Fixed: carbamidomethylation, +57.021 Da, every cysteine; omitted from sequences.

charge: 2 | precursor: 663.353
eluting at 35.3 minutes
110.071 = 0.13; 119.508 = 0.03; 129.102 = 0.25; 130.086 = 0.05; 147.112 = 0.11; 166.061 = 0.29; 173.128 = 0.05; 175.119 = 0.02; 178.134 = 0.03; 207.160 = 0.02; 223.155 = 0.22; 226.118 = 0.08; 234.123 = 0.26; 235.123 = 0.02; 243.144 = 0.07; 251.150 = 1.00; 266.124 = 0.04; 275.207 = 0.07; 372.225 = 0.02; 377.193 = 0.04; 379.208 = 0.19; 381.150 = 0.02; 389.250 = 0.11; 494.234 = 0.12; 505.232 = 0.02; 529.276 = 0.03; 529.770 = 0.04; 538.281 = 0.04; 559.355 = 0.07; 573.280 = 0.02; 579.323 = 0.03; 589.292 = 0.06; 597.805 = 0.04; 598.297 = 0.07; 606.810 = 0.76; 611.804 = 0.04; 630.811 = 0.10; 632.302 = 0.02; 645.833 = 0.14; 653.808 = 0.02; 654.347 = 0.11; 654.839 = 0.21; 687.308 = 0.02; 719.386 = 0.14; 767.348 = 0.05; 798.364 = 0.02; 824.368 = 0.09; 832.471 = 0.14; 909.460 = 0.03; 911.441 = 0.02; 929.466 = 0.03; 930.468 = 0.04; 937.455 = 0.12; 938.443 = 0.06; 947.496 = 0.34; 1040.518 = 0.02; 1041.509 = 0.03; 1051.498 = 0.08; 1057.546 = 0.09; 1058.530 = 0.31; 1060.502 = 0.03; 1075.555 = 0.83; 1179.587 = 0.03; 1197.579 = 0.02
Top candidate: LHQDICGINKK [99%]
PTMs: only the fixed ones
Chemical formula: C56H96N18O17S
Monoisotopic mass: 1324.6922 Da
Intensity explained: 80%
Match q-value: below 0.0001
Annotation: 147.11 y1 +K | 275.21 y2 +K | 389.25 y3 +N | 559.36 y5 +GI | 719.39 y6 +C | 832.47 y7 +I | 947.50 y8 +D | 1075.56 y9 +Q | 538.28 y9++ | 606.81 y10++ +H | 251.15 b2 +LH | 379.21 b3 +Q | 494.23 b4 +D | 767.35 b6 +IC | 824.37 b7 +G | 937.46 b8 +I | 1051.50 b9 +N | 1179.59 b10 +K | 129.10 y1-H2O | 130.09 y1-NH3 | 372.23 y3-NH3 | 930.47 y8-NH3 | 1057.55 y9-H2O | 1058.53 y9-NH3 | 529.28 y9-H2O++ | 529.77 y9-NH3++ | 597.81 y10-H2O++ | 598.30 y10-NH3++ | 223.16 a2 | 909.46 a8 | 654.35 precursor-H2O++ | 654.84 precursor-NH3++ | 243.14 NK internal | 266.12 HQ internal | 381.15 HQD internal | 110.07 H immonium

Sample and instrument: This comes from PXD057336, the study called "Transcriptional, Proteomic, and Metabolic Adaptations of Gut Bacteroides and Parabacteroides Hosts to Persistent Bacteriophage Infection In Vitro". The peptides come from proteins digested with trypsin. Spectra from Orbitrap Exploris 480, fragmentation method HCD.